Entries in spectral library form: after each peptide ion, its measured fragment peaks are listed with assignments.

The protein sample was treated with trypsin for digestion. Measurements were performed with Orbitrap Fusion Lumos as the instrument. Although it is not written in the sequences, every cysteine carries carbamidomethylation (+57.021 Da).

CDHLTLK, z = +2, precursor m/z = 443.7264
(110.071 65) imm(H), (120.080 19), (129.102 100) y1-H2O, (130.086 95) y1-NH3,
(133.043 23) a1, (136.076 33), (147.113 98) y1, (156.076 7),
(175.118 24), (183.113 22), (185.164 39), (201.123 50),
(213.159 8), (223.154 7) int. HL-CO, (229.117 8), (230.058 18),
(237.134 14), (240.133 6), (246.122 7), (251.150 17) int. HL,
(253.092 10) int. DH, (258.143 12), (260.196 22) y2, (280.152 14),
(283.145 13), (285.134 19), (305.125 9) b5-H2O^2, (306.198 15) y5^2,
(331.141 18), (334.183 6), (352.196 10) int. HLT, (361.243 23) y3,
(363.711 7) y6^2, (366.178 7) int. DHL, (384.203 13), (387.200 9),
(395.112 18) b3-H2O, (396.097 15), (413.122 65) b3, (419.239 9),
(422.237 19), (434.728 20), (435.208 16) p-NH3^2, (447.228 17),
(474.330 14) y4, (498.216 14) a4, (503.281 17), (509.183 9),
(526.207 25) b4, (559.299 21), (576.272 21), (583.230 9),
(591.237 7), (592.221 15), (594.300 9), (609.240 73) b5-H2O,
(611.396 21), (627.254 43) b5, (658.365 16), (674.340 28),
(694.344 6), (722.330 21) b6-H2O, (726.410 10) y6, (740.354 8)
How sure: near certain

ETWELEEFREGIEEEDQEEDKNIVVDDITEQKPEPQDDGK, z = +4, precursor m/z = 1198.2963
(129.102 24) y1-H2O, (159.091 28) imm(W), (185.092 5), (203.102 6) a2,
(204.134 16) y2, (213.086 4) b2-H2O, (226.118 5) int. PQ, (231.097 6) b2,
(239.150 7), (240.133 9), (316.128 11) int. WE, (319.161 14) y3,
(330.129 4) int. VDD, (341.144 6) int. PQD, (381.157 5), (399.165 15) b3-H2O,
(417.175 6) b3, (434.187 11) y4, (456.171 10) int. PQDD, (528.208 11) b4-H2O,
(546.217 9) b4, (562.253 4), (641.289 11) b5-H2O, (659.298 80) b5,
(682.260 5), (770.330 6) b6-H2O, (788.340 4) b6, (861.404 4),
(867.387 7) y8-H2O, (885.393 100) y8, (990.447 5), (1013.491 28) y9,
(1124.512 12) y10-NH3, (1232.561 5), (1252.578 5) y11-H2O, (1270.588 7) y11,
(1349.595 4) b10, (1365.588 5), (1371.631 23) y12, (1374.073 9) b22-H2O^2,
(1374.600 7), (1440.612 4), (1484.714 6) y13, (1599.753 5) y14,
(1648.740 5) b13, (1813.838 6) y16, (1912.902 5) y17, (2140.022 6) y19,
(2219.963 5), (2268.119 5) y20, (2648.151 5), (2765.149 15) b22,
(2861.219 6) b23-NH3, (2878.237 7) b23, (2976.310 5), (2978.288 4),
(3075.377 4), (3306.427 15) b27, (4131.868 4) b34, (4561.122 5),
(4755.096 4), (4771.219 9), (4773.140 9), (4790.146 20) p
How sure: near certain

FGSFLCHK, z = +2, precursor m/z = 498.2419
(110.071 11) imm(H), (120.081 100) imm(F), (121.061 1), (129.102 7) y1-H2O,
(130.086 4) y1-NH3, (132.080 2), (133.042 2) imm(C(cam)), (136.075 1),
(147.113 9) y1, (156.076 4), (173.394 1), (175.119 3),
(177.102 15) a2, (184.108 2), (185.092 2), (185.165 2),
(205.097 22) b2, (207.112 9) int. SF-CO, (213.160 2), (223.155 2),
(235.108 3) int. SF, (244.165 4), (246.123 3), (251.151 2),
(266.159 9) y2-H2O, (274.119 10) b3-H2O, (281.072 2), (282.415 2),
(284.170 16) y2, (292.129 9) b3, (298.095 7) int. CH, (345.419 2),
(352.681 8) y5^2, (384.218 2), (389.233 2), (393.194 2),
(405.214 2) int. GSFL, (411.184 3), (421.191 2) b4-H2O, (426.189 3) y3-H2O,
(426.317 2), (427.176 2) y3-NH3, (444.201 21) y3, (463.187 2),
(470.257 4), (489.244 3), (539.269 2), (557.284 21) y4,
(645.274 2), (674.309 3), (702.305 4), (704.351 19) y5,
(720.316 2), (767.434 4), (773.376 7) y6-H2O, (773.392 2),
(791.385 34) y6, (830.397 19) y7-H2O, (848.405 56) y7
How sure: near certain

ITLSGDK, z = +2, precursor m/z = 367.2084
(104.053 49), (110.071 26), (129.102 35) y1-H2O, (130.068 18),
(130.086 16) y1-NH3, (142.122 22), (147.112 37) y1, (152.107 6),
(156.076 45), (157.133 9), (167.081 3), (169.133 3),
(175.090 37), (175.118 15), (178.191 4), (183.150 7),
(185.128 12), (187.125 3), (187.144 63) a2, (197.128 12) b2-H2O,
(200.139 4), (201.123 8) int. LS, (203.084 13), (211.144 4),
(212.067 7), (215.139 29) b2, (218.150 35), (226.118 5),
(240.134 4), (243.134 6), (244.129 5) y2-H2O, (251.149 11),
(256.166 8), (260.087 5) int. SGD, (262.139 20) y2, (269.160 8),
(281.124 5), (312.178 11), (314.170 16), (319.160 35) y3,
(329.181 17), (347.192 11), (357.215 3), (373.169 9) int. LSGD,
(385.208 10), (388.183 7) y4-H2O, (406.192 87) y4, (418.206 3),
(425.260 8), (460.276 13), (474.223 3), (501.268 8) y5-H2O,
(519.276 69) y5, (522.313 6), (531.313 30), (533.227 3),
(549.285 3), (602.350 41), (604.267 8), (612.326 3),
(620.323 100) y6, (630.305 7), (741.321 9), (741.329 3)
How sure: near certain

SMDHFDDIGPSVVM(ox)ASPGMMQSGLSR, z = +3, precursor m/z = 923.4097
(110.071 4) imm(H), (155.080 8) int. GP, (167.081 9) int. PS-H2O, (175.119 11) y1,
(185.091 5) int. PS, (219.078 4) b2, (224.103 18) int. GPS-H2O, (242.113 8) int. GPS,
(247.109 5) int. VM(ox), (262.150 4) y2, (286.123 6) int. PGM, (303.148 6),
(323.170 5), (432.257 6) y4, (443.170 4) a4, (471.162 10) b4,
(471.264 5), (515.187 4) int. DHFD, (519.290 9) y5, (544.273 13),
(601.745 5) b11^2, (618.232 7) b5, (628.272 7), (647.348 9) y6,
(733.255 10) b6, (778.381 9) y7, (830.280 6) b7-H2O, (848.283 44) b7,
(859.345 5), (865.342 7), (875.355 7), (896.429 7),
(909.417 4) y8, (918.441 5), (933.373 9) a8, (943.368 8) b8-H2O,
(961.371 59) b8, (966.447 15) y9, (982.450 5), (1009.507 4),
(1015.497 50), (1018.390 48) b9, (1063.500 100) y10, (1079.491 18),
(1079.500 22), (1102.525 18), (1150.540 21) y11, (1157.463 8),
(1166.527 7), (1173.565 11), (1184.463 62) b11-H2O, (1202.483 8) b11,
(1203.504 5), (1221.582 11) y12, (1283.529 25) b12-H2O, (1301.530 8) b12,
(1302.561 5), (1304.614 20) y13-CH4SO, (1369.596 5), (1400.617 13) b13,
(1673.658 10), (1685.647 8), (1703.661 13), (1747.681 23)
How sure: near certain